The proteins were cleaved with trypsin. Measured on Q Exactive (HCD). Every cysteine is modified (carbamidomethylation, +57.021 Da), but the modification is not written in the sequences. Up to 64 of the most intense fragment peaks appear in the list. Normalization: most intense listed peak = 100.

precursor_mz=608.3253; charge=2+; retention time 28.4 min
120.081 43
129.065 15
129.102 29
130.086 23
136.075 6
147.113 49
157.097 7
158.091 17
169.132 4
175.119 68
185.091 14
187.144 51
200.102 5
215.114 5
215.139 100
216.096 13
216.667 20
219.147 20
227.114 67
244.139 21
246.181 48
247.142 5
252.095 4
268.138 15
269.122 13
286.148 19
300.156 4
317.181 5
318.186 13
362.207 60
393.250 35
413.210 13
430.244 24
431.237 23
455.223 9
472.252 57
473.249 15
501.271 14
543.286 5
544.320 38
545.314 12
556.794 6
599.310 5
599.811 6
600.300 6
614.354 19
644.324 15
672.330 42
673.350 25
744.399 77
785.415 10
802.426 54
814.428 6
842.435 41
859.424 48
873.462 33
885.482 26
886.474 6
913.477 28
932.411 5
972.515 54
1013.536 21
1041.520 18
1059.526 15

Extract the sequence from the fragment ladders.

The neutral mass calculated from the precursor m/z 608.3253 and charge 2+ is 1214.636 Da.

y series read C-terminus first; origin at water plus a proton (19.018):
y1 175.119: +156.101 = R
y? 431.237: +256.118 = possibly Q + Q
y? 544.320: +113.083 = L/I
y? 673.350: +129.030 = E
y? 744.399: +71.049 = A
y? 859.424: +115.025 = D
y? 972.515: +113.091 = L/I
What is left from the last y ion to MH+: 243.13 = possibly D + K, or R + S (order not shown)

b ladder as read from the N-terminus, with a proton (1.007) as the base:
b2 244.139: +243.132 = possibly D + K, or R + S (order not shown)
b4 472.252: +228.113 = possibly D + L/I, or E + V, or M + P (order not shown)
b5 543.286: +71.034 = A
b6 672.330: +129.044 = E
b7 785.415: +113.085 = L/I
b8 842.435: +57.020 = G
b9 913.477: +71.042 = A
b10 1041.520: +128.043 = Q
Remaining mass between the last b ion and MH+ - H2O: 156.11 = R

That gives {243.132}LDAELGAQR; these steps do not settle the rest. Each L may be isoleucine.

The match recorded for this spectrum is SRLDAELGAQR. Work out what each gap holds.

243.132 Da is SR, whose residues add up to 243.133.
Calculated mass 1214.637 Da; observed 1214.636 Da.

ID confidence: very high
Peaks accounted for:
129.065 → internal GA
158.091 → y1-NH3
175.119 → y1
200.102 → internal AQ
227.114 → b2-NH3
244.139 → b2
286.148 → y2-NH3
300.156 → internal LDA
413.210 → b8-NH3^2
431.237 → y4
455.223 → b4-NH3
472.252 → b4
543.286 → b5
544.320 → y5
599.310 → parent-H2O^2
599.811 → parent-NH3^2
672.330 → b6
673.350 → y6
744.399 → y7
785.415 → b7
842.435 → b8
859.424 → y8
885.482 → a9
913.477 → b9
972.515 → y9
1013.536 → a10
1041.520 → b10